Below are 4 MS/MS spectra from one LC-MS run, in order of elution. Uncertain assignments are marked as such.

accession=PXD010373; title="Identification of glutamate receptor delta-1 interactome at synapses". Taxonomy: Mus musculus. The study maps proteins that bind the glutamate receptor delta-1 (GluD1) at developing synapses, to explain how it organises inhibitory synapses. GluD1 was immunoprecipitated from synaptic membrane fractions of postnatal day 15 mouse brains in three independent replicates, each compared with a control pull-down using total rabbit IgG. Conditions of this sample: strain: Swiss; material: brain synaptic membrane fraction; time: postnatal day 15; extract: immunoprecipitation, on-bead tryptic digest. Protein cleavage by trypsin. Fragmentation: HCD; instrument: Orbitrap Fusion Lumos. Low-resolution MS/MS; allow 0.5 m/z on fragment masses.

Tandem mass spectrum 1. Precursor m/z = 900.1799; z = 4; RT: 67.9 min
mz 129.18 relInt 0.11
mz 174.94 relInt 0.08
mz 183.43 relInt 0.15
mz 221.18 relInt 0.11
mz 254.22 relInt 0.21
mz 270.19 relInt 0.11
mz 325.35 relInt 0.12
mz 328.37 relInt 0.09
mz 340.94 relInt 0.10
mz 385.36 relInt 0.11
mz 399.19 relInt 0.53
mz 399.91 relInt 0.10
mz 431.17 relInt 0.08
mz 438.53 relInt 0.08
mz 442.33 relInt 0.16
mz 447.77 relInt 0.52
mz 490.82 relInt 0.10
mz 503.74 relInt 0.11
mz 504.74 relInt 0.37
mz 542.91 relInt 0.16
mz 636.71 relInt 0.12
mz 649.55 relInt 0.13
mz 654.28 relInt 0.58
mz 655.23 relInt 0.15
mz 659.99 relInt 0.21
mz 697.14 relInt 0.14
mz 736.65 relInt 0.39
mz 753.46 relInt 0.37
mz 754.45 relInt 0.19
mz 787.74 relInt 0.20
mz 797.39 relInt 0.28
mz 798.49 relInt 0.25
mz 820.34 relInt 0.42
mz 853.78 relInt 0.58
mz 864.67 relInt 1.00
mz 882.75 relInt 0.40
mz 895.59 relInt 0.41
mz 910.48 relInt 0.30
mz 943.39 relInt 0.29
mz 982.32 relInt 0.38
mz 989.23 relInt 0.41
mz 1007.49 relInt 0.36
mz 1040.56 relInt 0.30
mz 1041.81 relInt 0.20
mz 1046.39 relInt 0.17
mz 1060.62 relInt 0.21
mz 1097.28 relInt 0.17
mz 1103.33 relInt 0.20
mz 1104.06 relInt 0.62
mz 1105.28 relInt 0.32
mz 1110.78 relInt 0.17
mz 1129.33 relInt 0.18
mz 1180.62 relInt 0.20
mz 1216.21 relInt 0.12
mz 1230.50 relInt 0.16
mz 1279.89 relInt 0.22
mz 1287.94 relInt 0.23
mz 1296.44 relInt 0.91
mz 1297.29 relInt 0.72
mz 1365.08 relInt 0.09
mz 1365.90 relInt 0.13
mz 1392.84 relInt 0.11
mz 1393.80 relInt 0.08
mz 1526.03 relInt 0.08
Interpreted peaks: nothing assigned
Best candidate: unassigned

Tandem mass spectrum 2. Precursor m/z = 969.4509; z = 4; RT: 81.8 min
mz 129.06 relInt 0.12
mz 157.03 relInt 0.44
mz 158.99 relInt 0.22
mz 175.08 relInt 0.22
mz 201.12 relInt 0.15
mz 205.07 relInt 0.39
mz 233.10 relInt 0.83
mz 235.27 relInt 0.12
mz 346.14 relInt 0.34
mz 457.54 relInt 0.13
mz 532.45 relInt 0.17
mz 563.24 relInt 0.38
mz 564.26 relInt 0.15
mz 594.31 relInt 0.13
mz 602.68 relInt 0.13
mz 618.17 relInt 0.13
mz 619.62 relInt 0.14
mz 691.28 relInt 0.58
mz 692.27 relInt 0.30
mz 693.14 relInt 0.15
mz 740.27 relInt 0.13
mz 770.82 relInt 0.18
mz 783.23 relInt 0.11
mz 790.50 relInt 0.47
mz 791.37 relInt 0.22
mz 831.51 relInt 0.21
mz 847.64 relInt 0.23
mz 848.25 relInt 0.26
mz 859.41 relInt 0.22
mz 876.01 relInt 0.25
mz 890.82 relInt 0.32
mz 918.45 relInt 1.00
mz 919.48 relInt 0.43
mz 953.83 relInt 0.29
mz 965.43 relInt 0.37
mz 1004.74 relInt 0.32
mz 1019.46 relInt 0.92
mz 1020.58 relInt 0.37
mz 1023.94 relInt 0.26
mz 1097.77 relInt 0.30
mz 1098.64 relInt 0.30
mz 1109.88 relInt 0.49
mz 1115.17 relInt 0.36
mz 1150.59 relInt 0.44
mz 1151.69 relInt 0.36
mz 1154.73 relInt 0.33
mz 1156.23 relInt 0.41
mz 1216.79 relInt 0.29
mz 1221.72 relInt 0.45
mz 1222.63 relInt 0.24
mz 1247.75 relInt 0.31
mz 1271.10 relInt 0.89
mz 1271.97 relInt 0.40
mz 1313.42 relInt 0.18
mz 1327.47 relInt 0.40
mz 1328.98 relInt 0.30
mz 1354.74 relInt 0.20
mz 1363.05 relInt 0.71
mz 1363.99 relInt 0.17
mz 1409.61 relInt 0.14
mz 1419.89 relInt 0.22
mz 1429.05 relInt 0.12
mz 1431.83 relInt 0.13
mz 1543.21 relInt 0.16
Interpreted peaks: 175.08 (y1 +R) | 563.24 (y4 +EQM) | 691.28 (y5 +Q) | 918.45 (y8 +GAV) | 1019.46 (y9 +T) | 1150.59 (y10 +M) | 1221.72 (y11 +A) | 1004.74 (y20^2+) | 1115.17 (y32^3+) | 233.10 (b2 +TM) | 346.14 (b3 +I) | 1271.10 (b25^2+) | 1327.47 (b26^2+ +L) | 1363.05 (b27^2+ +A) | 1429.05 (b28^2+ +M) | 1543.21 (b31^2+ +TGA) | 157.03 (y1-H2O) | 1419.89 (b28-H2O^2+) | 205.07 (a2) | 790.50 (y6 or b23^3+) | 564.26 (y4 isotope) | 692.27 (y5 isotope) | 919.48 (y8 isotope) | 1020.58 (y9 isotope) | 1151.69 (y10 isotope) | 1222.63 (y11 isotope)
Best candidate: TMIGEPMN(deam)FVHLTHIGSGEMGAGDGLAMTGAVQEQMR, 55%; or TMIGEPMNFVHLTHIGSGEMGAGDGLAMTGAVQEQMR via the M+1 peak, 15%
Either deamidation, or the instrument picked a heavier isotope.

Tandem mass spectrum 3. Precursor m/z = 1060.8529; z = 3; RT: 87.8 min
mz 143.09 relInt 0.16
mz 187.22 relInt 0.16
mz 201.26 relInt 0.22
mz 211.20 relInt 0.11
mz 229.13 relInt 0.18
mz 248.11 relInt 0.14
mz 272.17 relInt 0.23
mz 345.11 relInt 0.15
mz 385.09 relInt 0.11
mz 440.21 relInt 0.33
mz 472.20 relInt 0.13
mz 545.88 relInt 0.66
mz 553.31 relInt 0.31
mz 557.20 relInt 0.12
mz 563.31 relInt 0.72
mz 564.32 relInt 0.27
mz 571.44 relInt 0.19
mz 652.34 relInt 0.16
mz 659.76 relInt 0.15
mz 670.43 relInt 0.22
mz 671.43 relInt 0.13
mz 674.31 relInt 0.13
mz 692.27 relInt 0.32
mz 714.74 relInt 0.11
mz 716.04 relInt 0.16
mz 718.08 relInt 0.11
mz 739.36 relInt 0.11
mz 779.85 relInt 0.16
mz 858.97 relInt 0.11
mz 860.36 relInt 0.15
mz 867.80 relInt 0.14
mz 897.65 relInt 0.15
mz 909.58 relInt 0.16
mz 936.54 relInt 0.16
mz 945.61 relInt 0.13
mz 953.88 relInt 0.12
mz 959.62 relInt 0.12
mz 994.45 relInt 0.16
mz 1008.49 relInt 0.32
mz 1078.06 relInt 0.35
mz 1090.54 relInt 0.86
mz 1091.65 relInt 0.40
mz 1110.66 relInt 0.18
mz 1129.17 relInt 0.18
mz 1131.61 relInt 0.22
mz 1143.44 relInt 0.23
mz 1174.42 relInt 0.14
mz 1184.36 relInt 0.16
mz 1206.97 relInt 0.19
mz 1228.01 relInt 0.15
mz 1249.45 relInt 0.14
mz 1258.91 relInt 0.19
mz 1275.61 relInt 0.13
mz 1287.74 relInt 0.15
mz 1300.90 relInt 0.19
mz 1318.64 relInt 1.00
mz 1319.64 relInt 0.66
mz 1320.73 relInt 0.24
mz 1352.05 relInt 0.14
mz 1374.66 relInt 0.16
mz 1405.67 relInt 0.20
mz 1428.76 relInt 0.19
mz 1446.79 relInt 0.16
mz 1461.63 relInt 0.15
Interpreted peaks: 248.11 (y2 +TK) | 563.31 (y5 +PSM) | 692.27 (y6 +E) | 936.54 (y8 +ML) | 1090.54 (y10 +PG) | 545.88 (y10^2+) | 143.09 (b2 +AA) | 272.17 (b3 +E) | 385.09 (b4 +L) | 472.20 (b5 +S) | 571.44 (b6 +V) | 670.43 (b7 +V) | 945.61 (b10 +STS) | 674.31 (y6-H2O) | 959.62 (y17-H2O^2+) | 553.31 (b6-H2O) | 652.34 (b7-H2O) | 739.36 (b8-H2O) | 564.32 (y5 isotope) | 1091.65 (y10 isotope)
Best candidate: AAELSVVSTSVISEQSEQPM(ox)PGMLEPSMTK via the M+1 peak, 85%
Formula: C133H223N33O50S3
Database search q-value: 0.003

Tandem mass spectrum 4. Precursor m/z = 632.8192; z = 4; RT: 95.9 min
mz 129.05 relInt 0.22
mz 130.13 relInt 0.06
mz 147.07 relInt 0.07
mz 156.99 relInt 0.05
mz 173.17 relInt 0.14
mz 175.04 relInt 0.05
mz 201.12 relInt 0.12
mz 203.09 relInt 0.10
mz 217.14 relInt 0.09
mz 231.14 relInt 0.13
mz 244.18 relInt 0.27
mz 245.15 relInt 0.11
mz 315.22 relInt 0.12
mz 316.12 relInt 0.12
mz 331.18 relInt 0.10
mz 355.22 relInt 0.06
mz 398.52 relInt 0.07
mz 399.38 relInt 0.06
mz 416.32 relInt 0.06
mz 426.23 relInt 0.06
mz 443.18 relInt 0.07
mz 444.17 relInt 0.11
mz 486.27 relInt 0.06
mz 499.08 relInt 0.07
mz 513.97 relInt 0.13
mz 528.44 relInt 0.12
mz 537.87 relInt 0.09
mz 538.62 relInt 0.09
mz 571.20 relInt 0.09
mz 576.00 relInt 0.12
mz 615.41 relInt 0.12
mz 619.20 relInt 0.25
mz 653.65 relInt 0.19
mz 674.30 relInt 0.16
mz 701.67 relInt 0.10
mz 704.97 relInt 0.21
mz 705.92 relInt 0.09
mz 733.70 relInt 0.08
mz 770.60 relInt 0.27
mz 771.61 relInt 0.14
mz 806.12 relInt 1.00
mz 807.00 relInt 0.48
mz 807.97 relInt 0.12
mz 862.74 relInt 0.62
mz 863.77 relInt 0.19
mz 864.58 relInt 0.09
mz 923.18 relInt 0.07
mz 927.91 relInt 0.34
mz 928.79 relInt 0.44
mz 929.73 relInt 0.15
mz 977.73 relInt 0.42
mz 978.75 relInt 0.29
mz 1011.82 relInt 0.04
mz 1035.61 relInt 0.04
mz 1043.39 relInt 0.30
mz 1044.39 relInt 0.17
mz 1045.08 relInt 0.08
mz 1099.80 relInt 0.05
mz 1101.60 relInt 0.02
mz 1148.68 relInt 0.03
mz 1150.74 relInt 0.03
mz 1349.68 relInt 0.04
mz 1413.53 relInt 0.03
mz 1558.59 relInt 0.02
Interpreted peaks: 147.07 (y1 +K) | 315.22 (y3 +AP) | 443.18 (y4 +K) | 704.97 (y10^2+) | 770.60 (y11^2+ +M) | 513.97 (y11^3+) | 806.12 (y12^2+ +A) | 537.87 (y12^3+) | 862.74 (y13^2+ +I) | 927.91 (y14^2+ +M) | 977.73 (y15^2+ +V) | 1099.80 (y17^2+ +LM) | 733.70 (y17^3+) | 129.05 (b2 +AG) | 331.18 (b4 +DS) | 444.17 (b5 +L) | 674.30 (b7 +MV) | 486.27 (b10-H2O^2+) | 416.32 (a5) | 244.18 (y2 or b3) | 1043.39 (b17^2+ or y16^2+)
Best candidate: AGDSLMVMIAMK(bio)MEHTIKAPK, 80%